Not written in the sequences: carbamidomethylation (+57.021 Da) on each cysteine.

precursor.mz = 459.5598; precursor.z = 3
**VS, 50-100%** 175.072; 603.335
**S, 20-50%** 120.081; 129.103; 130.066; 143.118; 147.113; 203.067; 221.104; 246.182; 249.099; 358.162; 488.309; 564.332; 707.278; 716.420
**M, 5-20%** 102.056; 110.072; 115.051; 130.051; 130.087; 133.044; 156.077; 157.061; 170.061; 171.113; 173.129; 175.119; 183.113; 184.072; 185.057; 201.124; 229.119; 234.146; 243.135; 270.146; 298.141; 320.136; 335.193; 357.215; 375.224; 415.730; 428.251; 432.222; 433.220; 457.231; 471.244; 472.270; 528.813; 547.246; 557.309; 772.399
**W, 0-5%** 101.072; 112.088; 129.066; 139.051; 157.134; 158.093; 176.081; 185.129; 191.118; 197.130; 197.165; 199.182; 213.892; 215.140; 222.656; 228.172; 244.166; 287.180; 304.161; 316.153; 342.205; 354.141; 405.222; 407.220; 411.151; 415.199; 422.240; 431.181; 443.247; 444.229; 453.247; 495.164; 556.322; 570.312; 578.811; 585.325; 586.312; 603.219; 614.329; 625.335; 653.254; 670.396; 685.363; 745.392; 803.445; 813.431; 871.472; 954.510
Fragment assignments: 175.119 (y1 +R), 304.161 (y2 +E), 432.222 (y3 +Q), 547.246 (y4 +D), 707.278 (y5 +C), 354.141 (y5++), 158.093 (b2++ +KW), 444.229 (b3 +E), 557.309 (b4 +L), 670.396 (b5 +I), 415.199 (y3-NH3), 101.072 (imm. Q), 102.056 (imm. E), 112.088 (imm. R-NH3), 133.044 (imm. C(cam))
Best hit: KWELICDQER [90%]
Formula: C59H93N17O19S; Theoretical neutral mass: 1375.6554 Da; Mass error: +1.5 ppm; Explained intensity: 10%; Bond coverage: 8 of 9; Precursor neutral mass: 1375.658 Da; Residues whose order the peaks leave open: K1-W2

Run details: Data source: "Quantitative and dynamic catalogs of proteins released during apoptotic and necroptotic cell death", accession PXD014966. Species of origin: Homo sapiens. The sample: time: 7 h; method: label-free. Digestion of the proteins employed trypsin. Method used for fragmentation: HCD.